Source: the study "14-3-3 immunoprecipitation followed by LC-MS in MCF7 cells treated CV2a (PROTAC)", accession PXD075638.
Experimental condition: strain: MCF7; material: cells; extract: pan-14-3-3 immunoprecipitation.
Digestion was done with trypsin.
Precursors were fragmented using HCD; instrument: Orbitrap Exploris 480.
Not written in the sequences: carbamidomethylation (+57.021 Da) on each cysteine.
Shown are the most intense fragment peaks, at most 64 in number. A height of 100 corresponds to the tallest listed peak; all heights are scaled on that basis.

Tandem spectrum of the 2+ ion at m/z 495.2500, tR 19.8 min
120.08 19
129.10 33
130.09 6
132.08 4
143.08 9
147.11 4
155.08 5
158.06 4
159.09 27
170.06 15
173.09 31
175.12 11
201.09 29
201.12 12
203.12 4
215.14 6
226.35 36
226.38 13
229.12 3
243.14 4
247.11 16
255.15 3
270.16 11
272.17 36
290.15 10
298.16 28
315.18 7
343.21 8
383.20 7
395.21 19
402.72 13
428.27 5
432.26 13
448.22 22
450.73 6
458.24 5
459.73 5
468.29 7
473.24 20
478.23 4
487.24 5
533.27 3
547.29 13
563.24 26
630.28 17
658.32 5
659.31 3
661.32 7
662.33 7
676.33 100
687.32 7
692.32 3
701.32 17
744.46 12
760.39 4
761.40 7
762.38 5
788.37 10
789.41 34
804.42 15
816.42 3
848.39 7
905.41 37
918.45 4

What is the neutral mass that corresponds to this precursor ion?
The calculation (m/z − 1.00728) × 2 returns 988.485 Da.

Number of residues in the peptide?
It contains 8 residues.

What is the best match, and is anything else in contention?
1. AELEDERK: 99%

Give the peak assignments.
147.11 (y1), 432.26 (y3), 547.29 (y4), 676.33 (y5), 789.41 (y6), 395.21 (y6 2+), 918.45 (y7), 459.73 (y7 2+), 201.09 (b2), 129.10 (y1-H2O), 130.09 (y1-NH3), 658.32 (y5-H2O), 450.73 (y7-H2O 2+), 173.09 (a2)

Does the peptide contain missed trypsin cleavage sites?
The enzyme failed to cut after R7, giving a count of 1.

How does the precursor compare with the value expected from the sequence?
theoretical_mz=495.2485; error=+2.9 ppm.

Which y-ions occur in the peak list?
y1, y3, y4, y5, y6 and y7.